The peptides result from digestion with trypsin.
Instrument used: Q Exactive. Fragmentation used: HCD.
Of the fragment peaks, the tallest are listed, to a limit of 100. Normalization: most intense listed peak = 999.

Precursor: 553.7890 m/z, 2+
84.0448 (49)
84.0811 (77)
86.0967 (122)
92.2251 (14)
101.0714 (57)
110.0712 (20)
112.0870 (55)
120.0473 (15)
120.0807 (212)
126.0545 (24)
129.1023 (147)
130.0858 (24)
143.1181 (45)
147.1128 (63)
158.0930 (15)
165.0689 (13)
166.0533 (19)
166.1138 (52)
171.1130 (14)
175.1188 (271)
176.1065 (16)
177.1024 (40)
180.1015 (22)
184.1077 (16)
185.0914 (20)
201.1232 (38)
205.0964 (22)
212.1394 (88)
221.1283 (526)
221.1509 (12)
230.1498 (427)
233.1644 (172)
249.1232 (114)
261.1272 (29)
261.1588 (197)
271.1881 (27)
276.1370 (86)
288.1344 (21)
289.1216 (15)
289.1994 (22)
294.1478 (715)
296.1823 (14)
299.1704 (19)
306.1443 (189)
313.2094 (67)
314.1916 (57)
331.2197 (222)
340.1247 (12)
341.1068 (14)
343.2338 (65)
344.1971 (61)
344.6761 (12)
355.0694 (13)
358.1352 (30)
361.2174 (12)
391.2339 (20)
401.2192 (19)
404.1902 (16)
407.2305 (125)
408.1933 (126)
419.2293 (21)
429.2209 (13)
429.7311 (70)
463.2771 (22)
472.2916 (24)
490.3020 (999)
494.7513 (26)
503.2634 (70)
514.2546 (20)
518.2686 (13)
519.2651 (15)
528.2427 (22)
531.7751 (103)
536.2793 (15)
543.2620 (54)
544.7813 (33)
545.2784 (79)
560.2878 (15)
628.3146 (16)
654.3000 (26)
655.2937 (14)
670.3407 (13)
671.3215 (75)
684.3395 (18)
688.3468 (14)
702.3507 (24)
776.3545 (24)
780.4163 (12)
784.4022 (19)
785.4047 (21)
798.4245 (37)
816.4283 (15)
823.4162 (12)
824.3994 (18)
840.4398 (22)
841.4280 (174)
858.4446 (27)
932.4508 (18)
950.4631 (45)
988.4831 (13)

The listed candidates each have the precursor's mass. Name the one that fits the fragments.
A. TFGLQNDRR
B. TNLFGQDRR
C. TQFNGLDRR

Option A, TFGLQNDRR. Matches (b and y ions) = 14 for A, 5 for B and 5 for C.

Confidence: 99%
Explained peaks:
175.1188 → y1
331.2197 → y2
560.2878 → y4
688.3468 → y5
344.6761 → y5++
401.2192 → y6++
858.4446 → y7
429.7311 → y7++
503.2634 → y8++
249.1232 → b2
306.1443 → b3
419.2293 → b4
776.3545 → b7
932.4508 → b8
158.0930 → y1-NH3
313.2094 → y2-H2O
314.1916 → y2-NH3
429.2209 → y3-NH3
543.2620 → y4-NH3
670.3407 → y5-H2O
671.3215 → y5-NH3
784.4022 → y6-NH3
840.4398 → y7-H2O
841.4280 → y7-NH3
494.7513 → y8-NH3++
288.1344 → b3-H2O
221.1283 → a2
391.2339 → a4
544.7813 → p-H2O++
545.2784 → p-NH3++
299.1704 → int. GLQ
358.1352 → int. QND
84.0448 → imm(Q-NH3)
86.0967 → imm(L/I)
101.0714 → imm(Q)
112.0870 → imm(R-NH3)
120.0807 → imm(F)